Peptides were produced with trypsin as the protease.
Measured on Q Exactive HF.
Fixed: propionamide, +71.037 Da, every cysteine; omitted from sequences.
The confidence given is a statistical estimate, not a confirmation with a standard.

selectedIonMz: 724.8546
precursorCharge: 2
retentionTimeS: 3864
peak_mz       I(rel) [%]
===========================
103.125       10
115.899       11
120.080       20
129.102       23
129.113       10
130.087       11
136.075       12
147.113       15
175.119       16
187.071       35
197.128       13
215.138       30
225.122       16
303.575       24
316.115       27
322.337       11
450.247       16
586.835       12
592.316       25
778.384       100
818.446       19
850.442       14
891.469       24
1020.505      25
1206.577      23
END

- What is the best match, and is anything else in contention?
  ELGEELGEAAGAFR
Estimated confidence: 99%

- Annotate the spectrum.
  m/z 120.080: imm. F
m/z 129.113: imm. R
m/z 175.119: y1
m/z 187.071: internal GE
m/z 215.138: a2
m/z 225.122: b2-H2O
m/z 316.115: internal GEE
m/z 450.247: y4
m/z 592.316: y6
m/z 778.384: y8
m/z 891.469: y9
m/z 1020.505: y10
m/z 1206.577: y12

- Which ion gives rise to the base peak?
  The peak at m/z 778.384 is assigned to y8, which represents the last 8 residues (GEAAGAFR), charge 1+.

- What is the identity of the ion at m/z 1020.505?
  m/z 1020.505 = y10; the last 10 residues (ELGEAAGAFR), charge 1+.